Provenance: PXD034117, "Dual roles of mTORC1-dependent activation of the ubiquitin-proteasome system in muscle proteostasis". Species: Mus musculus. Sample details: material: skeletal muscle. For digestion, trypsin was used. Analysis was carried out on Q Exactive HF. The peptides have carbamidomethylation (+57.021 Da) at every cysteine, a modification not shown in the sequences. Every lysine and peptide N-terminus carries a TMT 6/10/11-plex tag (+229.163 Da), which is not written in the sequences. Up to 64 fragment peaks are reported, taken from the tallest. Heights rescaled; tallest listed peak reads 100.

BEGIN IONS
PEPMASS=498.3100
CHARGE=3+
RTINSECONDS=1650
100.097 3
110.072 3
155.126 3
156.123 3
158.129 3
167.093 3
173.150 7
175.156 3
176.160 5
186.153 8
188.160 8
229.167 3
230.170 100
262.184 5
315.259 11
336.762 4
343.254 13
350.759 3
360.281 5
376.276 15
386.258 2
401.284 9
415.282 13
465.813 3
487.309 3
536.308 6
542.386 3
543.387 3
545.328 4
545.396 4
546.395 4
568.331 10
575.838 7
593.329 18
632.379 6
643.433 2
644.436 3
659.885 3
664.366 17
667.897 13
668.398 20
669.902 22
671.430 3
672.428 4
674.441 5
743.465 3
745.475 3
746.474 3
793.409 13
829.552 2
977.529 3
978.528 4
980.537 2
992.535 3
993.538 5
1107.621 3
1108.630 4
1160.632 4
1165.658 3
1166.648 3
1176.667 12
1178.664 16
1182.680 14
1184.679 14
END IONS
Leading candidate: LKEAGCK
Confidence: 99%
Error: +2.0 ppm; Matched intensity: 43%; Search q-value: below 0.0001; Source protein: C->U-editing enzyme APOBEC-2 (Apobec2, Q9WV35); Location: 169-175; Species: Mus musculus; Measured neutral mass: 1491.908 Da; Stretches of unproven order: none
Ions assigned: 376.276 [y1]; 536.308 [y2]; 593.329 [y3]; 664.366 [y4]; 793.409 [y5]; 575.838 [y6^2]; 343.254 [b1]; 350.759 [b2^2]; 829.552 [b3]; 415.282 [b3^2]; 315.259 [a1]; 230.170 [whole tag]